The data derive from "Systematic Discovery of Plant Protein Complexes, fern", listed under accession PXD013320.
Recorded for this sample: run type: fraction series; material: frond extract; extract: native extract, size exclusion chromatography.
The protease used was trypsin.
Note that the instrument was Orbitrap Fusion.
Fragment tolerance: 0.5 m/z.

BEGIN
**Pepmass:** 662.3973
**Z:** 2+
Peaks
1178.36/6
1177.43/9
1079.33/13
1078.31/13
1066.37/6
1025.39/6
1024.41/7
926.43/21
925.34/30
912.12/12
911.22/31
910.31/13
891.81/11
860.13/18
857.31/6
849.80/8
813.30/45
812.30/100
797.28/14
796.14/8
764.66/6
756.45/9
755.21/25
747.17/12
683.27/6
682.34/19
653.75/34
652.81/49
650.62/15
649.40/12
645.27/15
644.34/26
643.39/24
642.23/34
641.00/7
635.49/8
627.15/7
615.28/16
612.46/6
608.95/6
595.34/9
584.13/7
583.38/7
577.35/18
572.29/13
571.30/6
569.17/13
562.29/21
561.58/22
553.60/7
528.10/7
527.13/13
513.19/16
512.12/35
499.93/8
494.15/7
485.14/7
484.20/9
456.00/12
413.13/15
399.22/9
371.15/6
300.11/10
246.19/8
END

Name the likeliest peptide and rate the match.
VAEVLGLDPAIVK 99%

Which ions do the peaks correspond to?
y5 (527.13), y6 (642.23), y7 (755.21), y8 (812.30), y9 (925.34), y10 (1024.41), y11 2+ (577.35), b3 (300.11), b4 (399.22), b5 (512.12), b6 (569.17), b7 (682.34), b8 (797.28), b11 (1078.31), b12 (1177.43), y4-NH3 (413.13), b5-H2O (494.15), a4 (371.15), a5 (484.20), b5 13C (513.19), b7 13C (683.27), y8 13C (813.30), y9 13C (926.43), b12 13C (1178.36)

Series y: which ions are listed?
y5, y6, y7, y8, y9, y10 and y11.

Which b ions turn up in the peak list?
b3, b4, b5, b6, b7, b8, b11 and b12.

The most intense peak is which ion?
mz=812.30; ion=y8; description=the last 8 residues (GLDPAIVK), charge 1+